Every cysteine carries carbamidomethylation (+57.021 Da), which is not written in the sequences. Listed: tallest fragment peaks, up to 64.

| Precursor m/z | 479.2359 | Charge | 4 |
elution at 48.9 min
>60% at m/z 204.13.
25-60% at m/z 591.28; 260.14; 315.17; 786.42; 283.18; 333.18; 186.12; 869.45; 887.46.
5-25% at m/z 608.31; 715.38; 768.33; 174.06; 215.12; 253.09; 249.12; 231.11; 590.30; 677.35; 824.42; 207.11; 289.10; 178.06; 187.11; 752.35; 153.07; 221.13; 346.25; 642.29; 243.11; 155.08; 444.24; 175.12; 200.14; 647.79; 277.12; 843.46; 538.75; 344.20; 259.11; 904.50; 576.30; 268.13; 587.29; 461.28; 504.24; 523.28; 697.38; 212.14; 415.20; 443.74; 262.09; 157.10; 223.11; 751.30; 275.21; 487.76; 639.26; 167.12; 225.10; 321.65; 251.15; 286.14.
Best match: MKPGKPSTFATCQFEGK
Probability correct: 90%
Elemental formula: C84H132N22O25S2; Monoisotopic mass: 1912.9175 Da; Matched intensity: 48%; Bond coverage: 7 of 16; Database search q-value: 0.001; Source protein: Gephyrin (BmGphn, A0A2Z6BY24); Position in protein: 477-493; Taxon: Bombyx mori
Peaks accounted for:
186.12  y2-H2O+
187.11  y2-NH3+
204.13  y2+
243.11  b2-NH3+
260.14  b2+
283.18  KPG internal
315.17  y3-H2O+
333.18  y3+
487.76  b9++
504.24  PSTFA internal
523.28  b10++
590.30  y5-H2O+
591.28  y5-NH3+
608.31  y5+
751.30  y6-NH3+
768.33  y6+

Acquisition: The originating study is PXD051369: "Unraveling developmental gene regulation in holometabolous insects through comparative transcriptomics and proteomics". The sample derives from Bombyx mori. The sample: material: whole animal; time: egg, freshly laid (white); stage: egg. The peptides result from digestion with trypsin. How were the spectra acquired? On Orbitrap Exploris 480, using HCD.